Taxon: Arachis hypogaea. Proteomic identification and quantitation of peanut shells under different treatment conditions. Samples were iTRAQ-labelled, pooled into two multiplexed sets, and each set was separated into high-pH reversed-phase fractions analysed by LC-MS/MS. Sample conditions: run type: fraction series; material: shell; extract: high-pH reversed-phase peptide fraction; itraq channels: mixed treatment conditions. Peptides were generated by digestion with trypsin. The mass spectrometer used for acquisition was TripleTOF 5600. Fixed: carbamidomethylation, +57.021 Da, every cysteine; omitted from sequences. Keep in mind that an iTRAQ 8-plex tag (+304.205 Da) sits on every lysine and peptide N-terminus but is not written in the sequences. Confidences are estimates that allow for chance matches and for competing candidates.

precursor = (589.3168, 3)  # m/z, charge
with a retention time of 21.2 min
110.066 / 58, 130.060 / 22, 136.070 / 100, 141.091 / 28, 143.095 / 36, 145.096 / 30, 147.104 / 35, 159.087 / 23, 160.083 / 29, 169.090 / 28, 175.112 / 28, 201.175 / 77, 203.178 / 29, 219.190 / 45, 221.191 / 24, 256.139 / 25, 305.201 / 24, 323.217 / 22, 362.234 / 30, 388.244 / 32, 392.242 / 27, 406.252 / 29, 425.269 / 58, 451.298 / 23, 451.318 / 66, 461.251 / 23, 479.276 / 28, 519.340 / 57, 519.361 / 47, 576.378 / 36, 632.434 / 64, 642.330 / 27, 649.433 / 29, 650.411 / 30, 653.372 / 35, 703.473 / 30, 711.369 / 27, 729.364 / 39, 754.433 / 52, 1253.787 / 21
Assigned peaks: 425.269 -> y3, 653.372 -> y5, 754.433 -> y6, 392.242 -> b1, 479.276 -> b2, 642.330 -> b3, 729.364 -> b4, 711.369 -> b4-H2O
Assignment: SSYSPWTLDHIR, almost certain, 99%
Cleavages seen: 7 of 11; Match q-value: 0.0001; Measured neutral mass: 1764.929 Da